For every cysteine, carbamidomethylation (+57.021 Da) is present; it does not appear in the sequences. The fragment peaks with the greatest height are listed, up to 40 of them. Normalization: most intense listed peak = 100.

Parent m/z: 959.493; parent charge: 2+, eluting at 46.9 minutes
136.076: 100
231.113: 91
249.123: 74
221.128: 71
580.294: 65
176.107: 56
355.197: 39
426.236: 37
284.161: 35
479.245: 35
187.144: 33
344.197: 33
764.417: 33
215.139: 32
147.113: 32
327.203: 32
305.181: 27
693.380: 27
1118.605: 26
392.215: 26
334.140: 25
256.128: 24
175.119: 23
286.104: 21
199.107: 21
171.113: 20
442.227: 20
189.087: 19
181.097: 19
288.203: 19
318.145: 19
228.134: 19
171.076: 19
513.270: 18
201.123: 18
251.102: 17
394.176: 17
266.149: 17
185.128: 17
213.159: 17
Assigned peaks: 136.076 Y immonium, 231.113 b2-H2O+, 249.123 b2+, 221.128 a2+, 580.294 y6+, 355.197 int PTGV, 426.236 int PTGVA, 479.245 y5+, 187.144 int TI-CO, 344.197 b3-H2O+, 764.417 y8+, 215.139 int TI, 147.113 y1+, 305.181 y3+, 693.380 y7+, 1118.605 y12+, 392.215 y4+, 256.128 int PTG, 199.107 int PT, 171.113 int VA, 189.087 int ST, 181.097 int PT-H2O, 228.134 int GVA, 171.076 int ST-H2O, 201.123 int IS, 251.102 int YS, 185.128 int AI
First choice: FTISTYSPTGVAITSSGTK
Estimated confidence: 99%
Chemical formula: C85H136N20O30 | Explained intensity: 75% | Backbone bonds with an ion: 9 of 18 | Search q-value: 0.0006 | Neutral mass: 1916.971 Da

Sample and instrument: Enzyme: trypsin. The method of fragmentation was HCD.